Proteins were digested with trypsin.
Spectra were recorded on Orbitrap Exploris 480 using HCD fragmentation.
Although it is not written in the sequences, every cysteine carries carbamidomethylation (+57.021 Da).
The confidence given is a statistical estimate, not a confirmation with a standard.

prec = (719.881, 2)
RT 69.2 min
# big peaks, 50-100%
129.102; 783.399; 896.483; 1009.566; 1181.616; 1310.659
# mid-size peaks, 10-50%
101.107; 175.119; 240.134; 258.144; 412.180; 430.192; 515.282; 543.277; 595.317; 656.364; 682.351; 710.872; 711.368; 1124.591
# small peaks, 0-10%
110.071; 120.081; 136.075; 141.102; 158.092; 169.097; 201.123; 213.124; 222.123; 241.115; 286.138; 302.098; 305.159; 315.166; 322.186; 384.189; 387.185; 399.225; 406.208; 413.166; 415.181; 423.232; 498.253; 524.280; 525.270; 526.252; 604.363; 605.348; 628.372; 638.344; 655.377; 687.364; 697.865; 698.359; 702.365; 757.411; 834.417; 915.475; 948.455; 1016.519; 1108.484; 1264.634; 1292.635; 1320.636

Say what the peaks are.
101.107 a_1, 120.081 immonium F, 158.092 y_1-NH3, 175.119 y_1, 240.134 b_2-H2O, 241.115 b_2-NH3, 258.144 b_2, 286.138 int GDI, 302.098 int EGD, 305.159 y_2-NH3, 315.166 b_3, 322.186 y_2, 399.225 int GDIL, 406.208 y_3-NH3, 412.180 b_4-H2O, 413.166 b_4-NH3, 415.181 int EGDI, 423.232 y_3, 430.192 b_4, 515.282 a_5, 524.280 y_4, 525.270 b_5-H2O, 526.252 b_5-NH3, 543.277 b_5, 595.317 y_5, 638.344 b_6-H2O, 656.364 b_6, 682.351 y_6, 710.872 p-H2O^2, 711.368 p-NH3^2, 757.411 b_7, 783.399 y_7, 896.483 y_8, 915.475 b_9, 1009.566 y_9, 1016.519 b_10, 1124.591 y_10, 1181.616 y_11, 1264.634 b_12, 1292.635 y_12-H2O, 1310.659 y_12

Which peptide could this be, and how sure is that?
- KEGDILTSATTFR [0.99]

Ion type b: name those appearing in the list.
b2, b3, b4, b5, b6, b7, b9, b10 and b12.

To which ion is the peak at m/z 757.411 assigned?
Assignment for m/z 757.411: b_7, i.e. the first 7 residues (KEGDILT), charge 1+.

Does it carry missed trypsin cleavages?
Missed sites: 1, after K1.

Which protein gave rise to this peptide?
Abc transporter, substrate binding protein (Agr_c_1045p) (aglE, Q1MLB4, Rhizobium johnstonii), residues 397 to 409 (other genes whose proteins hold it: 6).